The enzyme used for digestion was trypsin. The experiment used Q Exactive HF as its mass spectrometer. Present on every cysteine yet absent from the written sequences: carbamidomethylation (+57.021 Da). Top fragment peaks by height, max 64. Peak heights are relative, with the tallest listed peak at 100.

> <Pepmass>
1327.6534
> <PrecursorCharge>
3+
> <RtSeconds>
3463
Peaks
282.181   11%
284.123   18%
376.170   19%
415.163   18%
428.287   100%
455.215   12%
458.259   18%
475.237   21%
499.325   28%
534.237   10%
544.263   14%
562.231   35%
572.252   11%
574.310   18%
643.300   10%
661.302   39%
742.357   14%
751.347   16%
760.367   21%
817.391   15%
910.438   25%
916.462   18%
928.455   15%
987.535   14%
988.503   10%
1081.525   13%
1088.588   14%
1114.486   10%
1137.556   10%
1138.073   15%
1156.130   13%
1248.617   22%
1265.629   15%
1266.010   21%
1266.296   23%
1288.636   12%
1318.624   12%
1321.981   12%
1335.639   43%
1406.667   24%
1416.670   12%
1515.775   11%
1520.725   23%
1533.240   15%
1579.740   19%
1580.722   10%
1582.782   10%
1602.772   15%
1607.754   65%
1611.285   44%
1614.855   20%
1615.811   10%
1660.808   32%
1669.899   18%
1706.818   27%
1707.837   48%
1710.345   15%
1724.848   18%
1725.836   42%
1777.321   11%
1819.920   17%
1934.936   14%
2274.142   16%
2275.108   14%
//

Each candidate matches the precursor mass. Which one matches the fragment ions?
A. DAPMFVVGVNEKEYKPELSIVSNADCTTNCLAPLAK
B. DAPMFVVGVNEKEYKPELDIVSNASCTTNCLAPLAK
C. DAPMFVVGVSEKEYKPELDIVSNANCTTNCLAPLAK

Select B (DAPMFVVGVNEKEYKPELDIVSNASCTTNCLAPLAK).

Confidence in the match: secure, 99%
Matched peaks: 282.181: internal-LAP | 284.123: b3 | 376.170: internal-PMF | 415.163: b4 | 428.287: y4 | 455.215: internal-PELD | 475.237: internal-PMFV | 499.325: y5 | 534.237: a5 | 562.231: b5 | 643.300: b6-H2O | 661.302: b6 | 742.357: b7-H2O | 760.367: b7 | 817.391: b8 | 910.438: y17²⁺ | 916.462: b9 | 987.535: y9 | 1081.525: b19²⁺ | 1088.588: y10 | 1137.556: y21²⁺ | 1138.073: b20²⁺ | 1248.617: y11 | 1265.629: y34³⁺ | 1318.624: y12-NH3 | 1321.981: precursor-NH3³⁺ | 1335.639: y12 | 1406.667: y13 | 1416.670: b13 | 1520.725: y14 | 1533.240: y27²⁺ | 1579.740: b14 | 1582.782: y28²⁺ | 1602.772: y29-NH3²⁺ | 1607.754: y15 | 1611.285: y29²⁺ | 1660.808: y30²⁺ | 1706.818: y16 | 1707.837: b15 | 1710.345: y31²⁺ | 1777.321: b32²⁺ | 1819.920: y17 | 1934.936: y18 | 2274.142: y21 | 2275.108: b20